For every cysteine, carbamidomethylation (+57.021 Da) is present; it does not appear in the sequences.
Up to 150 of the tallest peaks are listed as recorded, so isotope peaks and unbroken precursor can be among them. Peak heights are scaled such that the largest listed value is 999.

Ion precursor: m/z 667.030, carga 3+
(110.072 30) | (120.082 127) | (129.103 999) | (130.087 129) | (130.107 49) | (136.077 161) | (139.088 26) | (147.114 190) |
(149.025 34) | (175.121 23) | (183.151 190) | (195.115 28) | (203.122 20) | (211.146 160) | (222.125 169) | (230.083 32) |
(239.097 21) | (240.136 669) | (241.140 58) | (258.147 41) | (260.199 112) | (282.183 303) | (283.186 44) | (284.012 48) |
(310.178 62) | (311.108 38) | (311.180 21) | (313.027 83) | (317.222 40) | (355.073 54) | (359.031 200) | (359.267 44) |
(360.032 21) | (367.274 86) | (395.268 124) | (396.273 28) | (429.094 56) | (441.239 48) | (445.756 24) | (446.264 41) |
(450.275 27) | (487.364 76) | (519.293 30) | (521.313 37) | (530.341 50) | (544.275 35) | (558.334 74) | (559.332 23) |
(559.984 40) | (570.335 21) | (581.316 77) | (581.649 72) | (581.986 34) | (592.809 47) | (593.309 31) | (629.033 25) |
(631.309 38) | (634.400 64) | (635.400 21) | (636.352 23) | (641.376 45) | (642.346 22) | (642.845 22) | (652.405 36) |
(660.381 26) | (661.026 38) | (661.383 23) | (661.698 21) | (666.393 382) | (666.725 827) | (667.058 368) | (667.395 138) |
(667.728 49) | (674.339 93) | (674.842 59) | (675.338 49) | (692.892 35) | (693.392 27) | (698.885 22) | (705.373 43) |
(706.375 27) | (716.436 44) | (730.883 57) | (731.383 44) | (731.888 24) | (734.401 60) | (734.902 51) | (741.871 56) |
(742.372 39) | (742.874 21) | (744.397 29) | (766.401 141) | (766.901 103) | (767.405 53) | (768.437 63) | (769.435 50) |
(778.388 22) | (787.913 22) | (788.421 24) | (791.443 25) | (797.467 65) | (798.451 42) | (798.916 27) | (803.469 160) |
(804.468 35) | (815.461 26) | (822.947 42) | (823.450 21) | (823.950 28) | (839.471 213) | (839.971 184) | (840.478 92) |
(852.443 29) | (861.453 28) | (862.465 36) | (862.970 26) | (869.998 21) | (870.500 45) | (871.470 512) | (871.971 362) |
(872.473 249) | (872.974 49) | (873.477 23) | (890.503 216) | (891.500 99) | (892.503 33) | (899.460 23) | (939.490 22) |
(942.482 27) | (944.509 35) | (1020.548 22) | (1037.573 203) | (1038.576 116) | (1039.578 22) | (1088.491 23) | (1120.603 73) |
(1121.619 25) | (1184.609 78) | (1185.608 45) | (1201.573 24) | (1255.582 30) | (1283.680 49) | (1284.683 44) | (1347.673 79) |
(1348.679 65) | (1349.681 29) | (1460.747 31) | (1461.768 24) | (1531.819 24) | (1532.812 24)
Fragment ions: 147.114 (y1 +K), 260.199 (y2 +I), 359.267 (y3 +V), 487.364 (y4 +K), 716.436 (y6 +ND), 803.469 (y7 +S), 890.503 (y8 +S), 445.756 (y8 2+), 1037.573 (y9 +F), 519.293 (y9 2+), 1184.609 (y10 +M[+15.9949]), 592.809 (y10 2+), 1347.673 (y11 +Y), 674.339 (y11 2+), 1460.747 (y12 +L), 730.883 (y12 2+), 766.401 (y13 2+ +A), 822.947 (y14 2+ +L), 871.470 (y15 2+ +P), 581.316 (y15 3+), 258.147 (b2 +EK), 652.405 (b6), 129.103 (y1-H2O), 130.087 (y1-NH3), 1020.548 (y9-NH3), 1120.603 (y10-CH4SO), 1283.680 (y11-CH4SO), 698.885 (y12-CH4SO 2+), 734.401 (y13-CH4SO 2+), 839.471 (y15-CH4SO 2+), 862.465 (y15-H2O 2+), 240.136 (b2-H2O), 450.275 (b4-H2O), 521.313 (b5-H2O), 634.400 (b6-H2O), 797.467 (b7-H2O), 798.451 (b7-NH3), 661.026 (parent-H2O 3+), 183.151 (int. PL-CO), 211.146 (int. PL), 282.183 (int. PLA), 311.108 (int. YM[+15.9949]), 395.268 (int. PLAL), 558.334 (int. PLALY), 705.373 (int. PLALYM[+15.9949]), 120.082 (immonium F), 136.077 (immonium Y), 130.107 (y1-H2O isotope), 241.140 (b2-H2O isotope), 283.186 (int. PLA isotope), 396.273 (int. PLAL isotope), 581.649 (y15 3+ isotope), 581.986 (y15 3+ 2nd isotope), 593.309 (y10 2+ isotope), 635.400 (b6-H2O isotope), 674.842 (y11 2+ isotope), 675.338 (y11 2+ 2nd isotope), 706.375 (int. PLALYM[+15.9949] isotope), 731.383 (y12 2+ isotope), 731.888 (y12 2+ 2nd isotope), 734.902 (y13-CH4SO 2+ isotope), 766.901 (y13 2+ isotope), 767.405 (y13 2+ 2nd isotope), 804.468 (y7 isotope), 823.450 (y14 2+ isotope), 823.950 (y14 2+ 2nd isotope), 839.971 (y15-CH4SO 2+ isotope), 840.478 (y15-CH4SO 2+ 2nd isotope), 862.970 (y15-H2O 2+ isotope), 871.971 (y15 2+ isotope), 872.473 (y15 2+ 2nd isotope), 872.974 (y15 2+ 3rd isotope), 891.500 (y8 isotope), 892.503 (y8 2nd isotope), 1038.576 (y9 isotope), 1039.578 (y9 2nd isotope), 1185.608 (y10 isotope), 1284.683 (y11-CH4SO isotope), 1348.679 (y11 isotope), 1349.681 (y11 2nd isotope)
Leading candidate: EKPLALYM[+15.9949]FSSNDKVIK
ID confidence: confident
Other possibilities: none in contention
PTMs: oxidation on M8
Source protein: Aldehyde dehydrogenase, dimeric NADP-preferring (ALDH3A1, P30838)
Species: Homo sapiens
Stretches of unproven order: E1-K2, N12-D13

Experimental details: The sample under study is from Homo sapiens. The proteins were cleaved with trypsin. The method of fragmentation was HCD.